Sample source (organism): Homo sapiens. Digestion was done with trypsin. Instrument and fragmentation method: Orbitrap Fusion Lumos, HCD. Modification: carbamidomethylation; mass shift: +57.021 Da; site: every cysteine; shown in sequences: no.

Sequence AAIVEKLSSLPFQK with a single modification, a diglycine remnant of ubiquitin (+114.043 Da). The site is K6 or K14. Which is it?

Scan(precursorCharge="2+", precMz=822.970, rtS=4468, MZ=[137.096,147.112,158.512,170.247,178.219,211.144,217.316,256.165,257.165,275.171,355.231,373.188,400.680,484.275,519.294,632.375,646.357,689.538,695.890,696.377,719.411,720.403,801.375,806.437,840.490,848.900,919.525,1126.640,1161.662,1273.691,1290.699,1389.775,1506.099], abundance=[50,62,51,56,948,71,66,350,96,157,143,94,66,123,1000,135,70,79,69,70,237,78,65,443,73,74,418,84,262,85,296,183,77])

There is a fit between y4 at 519.294, y7 at 806.437 and y8 at 919.525 and K6, and none between y4 at 519.294, y7 at 806.437 and y8 at 919.525 and K14. The modified site is K6, giving AAIVEK(gg)LSSLPFQK.

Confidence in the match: 99%
Ions assigned: 519.294: y4 | 806.437: y7 | 919.525: y8 | 256.165: b3 | 1290.699: y10 | 1161.662: y9 | 719.411: y6 | 1389.775: y11 | 275.171: y2 | 355.231: b4 | 632.375: y5 | 484.275: b5 | 373.188: int. PFQ | 1273.691: y10-17 | 1126.640: b10 | 211.144: int. LP | 147.112: y1